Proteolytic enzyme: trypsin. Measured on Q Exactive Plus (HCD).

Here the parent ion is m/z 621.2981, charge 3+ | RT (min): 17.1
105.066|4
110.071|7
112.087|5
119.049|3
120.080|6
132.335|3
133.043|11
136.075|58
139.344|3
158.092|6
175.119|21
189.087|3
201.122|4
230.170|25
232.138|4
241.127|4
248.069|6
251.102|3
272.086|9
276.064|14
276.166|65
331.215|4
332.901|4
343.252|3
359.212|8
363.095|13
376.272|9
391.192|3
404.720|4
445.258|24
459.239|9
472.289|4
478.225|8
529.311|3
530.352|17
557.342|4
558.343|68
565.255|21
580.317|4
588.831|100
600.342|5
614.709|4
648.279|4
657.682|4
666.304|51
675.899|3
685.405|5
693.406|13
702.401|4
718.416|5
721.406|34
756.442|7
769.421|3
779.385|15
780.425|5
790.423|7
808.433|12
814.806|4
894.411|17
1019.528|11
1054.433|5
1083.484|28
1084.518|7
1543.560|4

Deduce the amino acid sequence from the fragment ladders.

Since the precursor at m/z 621.2981 has charge 3+, its neutral mass is 1860.872 Da.

y fragments, read from the C-terminus, starting with one water and one proton (19.018):
y1 175.119: +156.101 = R
y2 276.166: +101.047 = T
y3 391.192: +115.026 = D
y4 478.225: +87.033 = S
y5 565.255: +87.030 = S
y6 666.304: +101.049 = T
y7 779.385: +113.081 = L/I
y8 894.411: +115.026 = D
y9 1054.433: +160.022 = C(+57.02)
From: last y ion; to: whole peptide (MH+); difference: 807.45 = a gap, not read here

b ladder, starting at 1.007 for a proton, read from the N-terminus:
b1 331.215: +330.208 = T with the terminal +229.16
b 445.258: +114.043 = perhaps N, or G + G
b 558.343: +113.085 = L/I
b 721.406: +163.063 = Y
b 808.433: +87.027 = S
b 1083.484: +275.051 = maybe C(+57.02) + D; order not shown

Combined: (+229.16)-T{114.043}LYSC(+57.02)DLTSSDTR. These steps give only the mass of each gap. Leu and Ile weigh the same, so both are written L.

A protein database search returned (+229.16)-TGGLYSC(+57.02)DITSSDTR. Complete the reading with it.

GG accounts for the 114.043 gap (calc. 114.043).
The whole peptide comes to 1860.873 Da, against 1860.872 measured.

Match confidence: 99%
Assignments:
m/z 175.119: y1
m/z 276.166: y2
m/z 391.192: y3
m/z 478.225: y4
m/z 565.255: y5
m/z 666.304: y6
m/z 779.385: y7
m/z 894.411: y8
m/z 1054.433: y9
m/z 331.215: b1
m/z 445.258: b3
m/z 558.343: b4
m/z 721.406: b5
m/z 808.433: b6
m/z 1083.484: b8
m/z 158.092: y1-NH3
m/z 790.423: b6-H2O
m/z 530.352: a4
m/z 693.406: a5
m/z 189.087: int. TS
m/z 248.069: int. SC(+57.02)
m/z 251.102: int. YS
m/z 276.064: int. C(+57.02)D
m/z 363.095: int. SC(+57.02)D
m/z 112.087: immonium R-NH3
m/z 133.043: immonium C(cam)
m/z 136.075: immonium Y
m/z 230.170: cleaved tag